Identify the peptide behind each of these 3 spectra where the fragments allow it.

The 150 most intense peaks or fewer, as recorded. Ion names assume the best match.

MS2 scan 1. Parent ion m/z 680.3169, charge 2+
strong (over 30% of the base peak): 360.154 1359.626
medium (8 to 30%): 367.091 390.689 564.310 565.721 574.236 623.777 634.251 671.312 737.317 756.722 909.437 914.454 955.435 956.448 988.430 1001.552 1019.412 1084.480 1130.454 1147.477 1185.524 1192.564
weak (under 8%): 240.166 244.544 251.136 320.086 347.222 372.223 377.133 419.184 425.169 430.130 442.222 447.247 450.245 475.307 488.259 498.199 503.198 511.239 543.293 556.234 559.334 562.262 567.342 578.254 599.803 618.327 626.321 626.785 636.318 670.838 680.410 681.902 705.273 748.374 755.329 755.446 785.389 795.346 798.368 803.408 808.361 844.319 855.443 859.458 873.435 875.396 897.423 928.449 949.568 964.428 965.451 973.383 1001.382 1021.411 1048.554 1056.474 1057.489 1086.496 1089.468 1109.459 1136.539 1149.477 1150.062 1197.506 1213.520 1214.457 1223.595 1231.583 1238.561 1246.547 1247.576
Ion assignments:
y8: 1019.412
y9 +Q: 1147.477
y9 2+: 574.236
y10 +V: 1246.547
y10 2+: 623.777
b6: 737.317
b7 +A: 808.361
b8 +F: 955.435
b9 +E: 1084.480
b10 +E: 1213.520
y8-H2O: 1001.382
y9-NH3: 1130.454
y9-NH3 2+: 565.721
a10: 1185.524
parent-H2O 2+: 671.312
parent: 1359.626
Sequence: LVQC[+57.0215]VDAFEEK + a sodium ion in place of a proton (+21.982 Da) (site open) - good

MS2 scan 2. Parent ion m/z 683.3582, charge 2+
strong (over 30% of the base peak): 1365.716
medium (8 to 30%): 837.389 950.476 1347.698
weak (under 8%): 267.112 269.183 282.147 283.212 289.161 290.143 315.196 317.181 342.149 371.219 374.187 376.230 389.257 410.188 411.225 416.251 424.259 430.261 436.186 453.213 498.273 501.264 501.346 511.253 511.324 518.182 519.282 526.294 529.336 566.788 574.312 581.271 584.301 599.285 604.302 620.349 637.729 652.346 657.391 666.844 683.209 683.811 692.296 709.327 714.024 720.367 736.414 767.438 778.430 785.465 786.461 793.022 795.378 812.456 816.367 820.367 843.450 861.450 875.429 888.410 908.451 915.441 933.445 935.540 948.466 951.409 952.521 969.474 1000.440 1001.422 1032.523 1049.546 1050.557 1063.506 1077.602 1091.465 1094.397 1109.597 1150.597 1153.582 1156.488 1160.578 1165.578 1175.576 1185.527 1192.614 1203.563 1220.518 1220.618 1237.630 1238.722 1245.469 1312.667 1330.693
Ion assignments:
y2 +N[+0.9840]R: 290.143
y3 +Y: 453.213
y4 +Q: 581.271
y5 +Q: 709.327
y6 +Q: 837.389
y7 +L: 950.476
y8 +V: 1049.546
y9 +T: 1150.597
y10 +S: 1237.630
b3 +KST: 317.181
b4 +V: 416.251
b5 +L: 529.336
b6 +Q: 657.391
b7 +Q: 785.465
y3-NH3: 436.186
y5-NH3: 692.296
y6-NH3: 820.367
y7-NH3: 933.445
y8-NH3: 1032.523
y9-H2O 2+: 566.788
y10-NH3: 1220.618
b5-H2O: 511.324
b7-H2O: 767.438
a5: 501.346
parent: 1365.716
internal-LQQQ: 498.273
Sequence: KSTVLQQQYN[+0.9840]R - tentative; else KSTVLQQQ[+0.9840]YNR - tentative

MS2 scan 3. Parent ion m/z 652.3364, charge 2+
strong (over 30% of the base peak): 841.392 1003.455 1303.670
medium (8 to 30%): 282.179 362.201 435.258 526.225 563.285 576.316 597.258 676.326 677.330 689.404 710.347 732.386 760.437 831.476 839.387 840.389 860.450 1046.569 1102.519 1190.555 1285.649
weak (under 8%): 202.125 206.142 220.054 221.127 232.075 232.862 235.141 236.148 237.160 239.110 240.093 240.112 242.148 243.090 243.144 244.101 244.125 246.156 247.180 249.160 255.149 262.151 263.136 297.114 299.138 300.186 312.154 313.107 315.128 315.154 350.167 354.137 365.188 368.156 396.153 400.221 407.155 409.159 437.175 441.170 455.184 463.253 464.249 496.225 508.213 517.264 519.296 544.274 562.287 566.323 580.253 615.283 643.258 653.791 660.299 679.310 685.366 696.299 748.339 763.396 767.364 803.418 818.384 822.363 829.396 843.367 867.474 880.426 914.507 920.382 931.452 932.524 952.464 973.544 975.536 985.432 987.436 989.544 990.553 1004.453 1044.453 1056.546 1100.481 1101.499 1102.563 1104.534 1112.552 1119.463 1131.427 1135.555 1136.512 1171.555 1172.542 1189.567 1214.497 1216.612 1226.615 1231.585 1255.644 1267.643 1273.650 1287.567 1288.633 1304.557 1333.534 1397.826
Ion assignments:
y4: 519.296
y5 +G: 576.316
y6 +L: 689.404
y7 +A: 760.437
y8 +A: 831.476
y9 +T: 932.524
y10 +G: 989.544
y11 +G: 1046.569
b4: 315.128
y9-H2O: 914.507
b5-H2O: 354.137
b6-H2O: 455.184
b7-H2O: 526.225
b8-H2O: 597.258
b9-H2O: 710.347
b10-H2O: 767.364
parent: 1303.670
internal-ALG: 242.148
y10 iso1: 990.553
Sequence: S[-18.0106]TSGGTAALGC[+57.0215]LVK - speculative; else STS[-18.0106]GGTAALGC[+57.0215]LVK - speculative; else ST[-18.0106]SGGTAALGC[+57.0215]LVK - speculative

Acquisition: Sample origin: Homo sapiens. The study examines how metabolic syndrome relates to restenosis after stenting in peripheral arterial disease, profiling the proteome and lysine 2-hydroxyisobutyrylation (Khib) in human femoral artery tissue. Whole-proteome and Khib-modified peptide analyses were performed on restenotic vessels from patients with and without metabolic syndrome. Digestion enzyme: trypsin. Data were collected on timsTOF Pro. The peak lists were processed by MaxQuant, which moves fragments of known charge to their 1+ m/z.